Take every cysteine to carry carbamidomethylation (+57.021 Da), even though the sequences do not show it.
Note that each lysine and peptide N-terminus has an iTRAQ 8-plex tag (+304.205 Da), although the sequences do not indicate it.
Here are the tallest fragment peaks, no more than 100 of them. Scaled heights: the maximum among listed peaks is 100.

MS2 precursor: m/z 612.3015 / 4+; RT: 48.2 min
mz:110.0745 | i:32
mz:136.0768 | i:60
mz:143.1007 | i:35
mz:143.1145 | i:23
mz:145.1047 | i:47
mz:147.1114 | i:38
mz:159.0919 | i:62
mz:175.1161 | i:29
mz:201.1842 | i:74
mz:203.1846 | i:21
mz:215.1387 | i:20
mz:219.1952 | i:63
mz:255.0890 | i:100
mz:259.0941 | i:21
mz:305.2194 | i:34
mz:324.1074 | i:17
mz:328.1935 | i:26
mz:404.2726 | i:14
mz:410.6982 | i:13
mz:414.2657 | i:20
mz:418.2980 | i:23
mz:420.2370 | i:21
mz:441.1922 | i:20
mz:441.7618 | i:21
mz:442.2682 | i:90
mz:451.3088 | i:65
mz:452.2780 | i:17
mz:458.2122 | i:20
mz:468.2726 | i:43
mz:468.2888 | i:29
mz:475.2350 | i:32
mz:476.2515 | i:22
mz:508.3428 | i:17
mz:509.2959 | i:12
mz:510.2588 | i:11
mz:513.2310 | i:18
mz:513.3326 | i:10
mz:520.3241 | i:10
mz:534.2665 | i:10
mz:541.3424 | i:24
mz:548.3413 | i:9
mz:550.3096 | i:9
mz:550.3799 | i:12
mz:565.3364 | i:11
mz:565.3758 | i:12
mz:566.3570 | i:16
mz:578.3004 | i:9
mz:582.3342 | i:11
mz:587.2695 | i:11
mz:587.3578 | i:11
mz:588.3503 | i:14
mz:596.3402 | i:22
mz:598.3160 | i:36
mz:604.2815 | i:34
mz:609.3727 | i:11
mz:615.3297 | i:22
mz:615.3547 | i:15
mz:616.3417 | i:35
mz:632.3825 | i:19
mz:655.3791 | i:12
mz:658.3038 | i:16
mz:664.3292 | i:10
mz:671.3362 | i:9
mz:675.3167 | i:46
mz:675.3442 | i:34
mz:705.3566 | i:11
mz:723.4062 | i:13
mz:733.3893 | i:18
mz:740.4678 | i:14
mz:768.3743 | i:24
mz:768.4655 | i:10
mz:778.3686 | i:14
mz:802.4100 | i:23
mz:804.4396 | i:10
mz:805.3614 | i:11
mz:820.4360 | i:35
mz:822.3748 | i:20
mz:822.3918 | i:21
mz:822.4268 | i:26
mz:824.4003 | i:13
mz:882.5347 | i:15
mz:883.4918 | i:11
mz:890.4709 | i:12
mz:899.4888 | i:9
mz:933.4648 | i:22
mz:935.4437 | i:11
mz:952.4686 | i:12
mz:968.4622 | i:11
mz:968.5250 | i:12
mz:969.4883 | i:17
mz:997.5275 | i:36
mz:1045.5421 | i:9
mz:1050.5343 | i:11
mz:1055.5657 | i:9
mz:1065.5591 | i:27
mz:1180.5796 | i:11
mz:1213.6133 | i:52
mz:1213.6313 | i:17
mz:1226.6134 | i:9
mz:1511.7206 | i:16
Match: HVGGLNNSELADIFAEWNR
How sure: 99%
Bond coverage: 10 of 18
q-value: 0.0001
Precursor neutral mass: 2445.177 Da
Fragment ions:
159.09 → imm W
175.12 → y1
328.19 → b4++
441.76 → b6++
442.27 → b1
458.21 → y3-NH3
475.24 → y3
541.34 → b2
604.28 → y4
655.38 → b4
658.30 → y5-NH3
675.32 → y5
740.47 → a5
768.47 → b5
805.36 → y6-NH3
822.39 → y6
1065.56 → b8-H2O

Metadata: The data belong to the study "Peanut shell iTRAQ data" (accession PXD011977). Taxonomy: Arachis hypogaea. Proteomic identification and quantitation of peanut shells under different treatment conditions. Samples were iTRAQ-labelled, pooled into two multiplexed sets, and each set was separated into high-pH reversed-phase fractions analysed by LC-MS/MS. Experimental condition: run type: fraction series; material: shell; extract: high-pH reversed-phase peptide fraction; itraq channels: mixed treatment conditions. Peptides were generated by digestion with trypsin. Acquisition instrument: TripleTOF 5600.